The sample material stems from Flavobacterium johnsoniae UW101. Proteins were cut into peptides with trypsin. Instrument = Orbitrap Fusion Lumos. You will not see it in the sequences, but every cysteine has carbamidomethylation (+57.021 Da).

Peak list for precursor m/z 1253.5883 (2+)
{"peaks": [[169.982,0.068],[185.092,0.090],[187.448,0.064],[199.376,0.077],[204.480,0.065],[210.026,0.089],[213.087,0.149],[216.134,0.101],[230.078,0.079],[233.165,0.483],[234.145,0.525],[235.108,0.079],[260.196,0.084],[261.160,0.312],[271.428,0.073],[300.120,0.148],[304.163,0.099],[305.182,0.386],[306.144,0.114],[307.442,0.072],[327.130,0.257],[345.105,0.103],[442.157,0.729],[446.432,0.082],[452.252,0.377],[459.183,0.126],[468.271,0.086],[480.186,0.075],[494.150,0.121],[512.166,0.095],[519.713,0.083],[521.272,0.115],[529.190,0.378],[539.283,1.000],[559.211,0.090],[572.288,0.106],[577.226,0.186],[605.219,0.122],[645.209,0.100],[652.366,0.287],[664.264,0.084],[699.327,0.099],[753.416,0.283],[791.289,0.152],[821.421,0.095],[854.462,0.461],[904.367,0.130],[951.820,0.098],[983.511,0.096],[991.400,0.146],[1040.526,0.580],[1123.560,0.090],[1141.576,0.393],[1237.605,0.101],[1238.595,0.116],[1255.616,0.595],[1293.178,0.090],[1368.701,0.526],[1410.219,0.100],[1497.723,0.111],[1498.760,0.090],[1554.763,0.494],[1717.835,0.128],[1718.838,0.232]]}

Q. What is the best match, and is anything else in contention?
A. FISPDNDYGELNTGETTISFASK [firm]

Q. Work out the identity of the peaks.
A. int(SP) = 185.092 | int(PD) = 213.087 | y2-H2O = 216.134 | int(DN) = 230.078 | a2 = 233.165 | y2 = 234.145 | int(SF) = 235.108 | b2 = 261.160 | int(SPD) = 300.120 | y3 = 305.182 | int(SFA) = 306.144 | int(PDN) = 327.130 | int(DND) = 345.105 | int(PDND) = 442.157 | y4 = 452.252 | y5-H2O = 521.272 | y5 = 539.283 | int(PDNDY) = 605.219 | y6 = 652.366 | y7 = 753.416 | y8 = 854.462 | y9 = 983.511 | y10 = 1040.526 | y11-H2O = 1123.560 | y11 = 1141.576 | y12-H2O = 1237.605 | y12-NH3 = 1238.595 | y12 = 1255.616 | y13 = 1368.701 | y15 = 1554.763 | y16 = 1717.835 | y16 M+1 = 1718.838

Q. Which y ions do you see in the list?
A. y2, y3, y4, y5, y6, y7, y8, y9, y10, y11, y12, y13, y15 and y16.

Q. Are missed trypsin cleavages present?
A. It has none.

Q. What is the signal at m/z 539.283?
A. That's y5 at m/z 539.283, in other words the last 5 residues (SFASK), charge 1+.

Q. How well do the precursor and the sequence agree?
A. Calculation gives m/z 1253.5846, hence an error of +2.9 ppm.